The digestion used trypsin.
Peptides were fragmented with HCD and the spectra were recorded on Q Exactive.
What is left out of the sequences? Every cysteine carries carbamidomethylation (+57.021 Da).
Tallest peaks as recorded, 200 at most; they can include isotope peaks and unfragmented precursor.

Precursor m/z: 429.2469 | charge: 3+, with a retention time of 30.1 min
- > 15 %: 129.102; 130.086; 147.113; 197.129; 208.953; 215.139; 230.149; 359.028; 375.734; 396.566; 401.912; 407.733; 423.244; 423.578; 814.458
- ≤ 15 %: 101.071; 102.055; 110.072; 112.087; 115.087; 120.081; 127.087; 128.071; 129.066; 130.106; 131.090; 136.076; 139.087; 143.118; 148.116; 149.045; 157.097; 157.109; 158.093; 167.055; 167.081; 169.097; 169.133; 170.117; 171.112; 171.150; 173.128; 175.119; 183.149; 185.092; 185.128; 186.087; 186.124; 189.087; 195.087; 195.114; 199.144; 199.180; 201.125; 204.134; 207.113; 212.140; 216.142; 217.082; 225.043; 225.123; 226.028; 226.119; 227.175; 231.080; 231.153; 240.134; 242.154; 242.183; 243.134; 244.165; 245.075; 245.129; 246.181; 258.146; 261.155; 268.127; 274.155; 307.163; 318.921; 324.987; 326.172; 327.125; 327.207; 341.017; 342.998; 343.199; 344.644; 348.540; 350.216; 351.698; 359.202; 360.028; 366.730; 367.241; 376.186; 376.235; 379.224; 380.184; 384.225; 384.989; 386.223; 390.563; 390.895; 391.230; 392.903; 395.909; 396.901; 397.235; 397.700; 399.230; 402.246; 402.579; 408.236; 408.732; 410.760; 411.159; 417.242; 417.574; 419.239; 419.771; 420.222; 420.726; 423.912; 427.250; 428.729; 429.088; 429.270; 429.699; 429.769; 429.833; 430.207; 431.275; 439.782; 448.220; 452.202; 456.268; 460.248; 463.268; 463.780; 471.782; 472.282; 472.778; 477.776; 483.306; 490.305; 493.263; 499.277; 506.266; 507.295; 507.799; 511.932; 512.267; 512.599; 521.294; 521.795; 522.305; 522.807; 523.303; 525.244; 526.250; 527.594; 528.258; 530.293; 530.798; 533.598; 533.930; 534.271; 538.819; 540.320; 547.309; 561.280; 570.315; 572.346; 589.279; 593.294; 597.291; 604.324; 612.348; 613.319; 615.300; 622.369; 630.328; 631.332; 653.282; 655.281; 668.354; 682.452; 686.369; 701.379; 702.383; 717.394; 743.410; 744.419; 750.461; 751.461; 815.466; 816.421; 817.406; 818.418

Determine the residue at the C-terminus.
Lysine (K)

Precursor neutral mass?
1284.719 Da, obtained as 3 × (m/z − 1.00728).

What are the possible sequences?
EITKPLRPM(ox)GK
P(correct): 99%
Alternative assignments: none

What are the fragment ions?
  129.10 y1-H2O+
  215.14 a2+
  407.73 y7++
  814.46 y7+
  375.73 y7-CH4SO++
  423.24 precursor-H2O+++
  130.09 y1-NH3+
  147.11 y1+
  423.58 precursor-H2O+++ iso1
  750.46 y7-CH4SO+
  408.24 y7++ iso1
  376.24 y7-CH4SO++ iso1
  815.47 y7+ iso1
  102.06 a1+
  130.11 y1-H2O+ iso1
  471.78 y8++
  522.31 y9++
  423.91 precursor-H2O+++ iso2
  751.46 y7-CH4SO+ iso1
  225.12 b2-H2O+
  243.13 b2+
  439.78 y8-CH4SO++
  522.81 y9++ iso1
  384.23 y4-CH4SO+
  186.12 y2-H2O+
  204.13 y2+
  570.32 b10++
  472.28 y8++ iso1
  348.54 y9+++
  112.09 imm R-NH3
  463.27 y8-NH3++
  326.17 b3-H2O+
  216.14 a2+ iso1
  148.12 y1+ iso1
  604.32 y5+
  131.09 y1-NH3+ iso1
  448.22 y4+
  490.31 y9-CH4SO++
  668.35 int. PLRPM(ox)G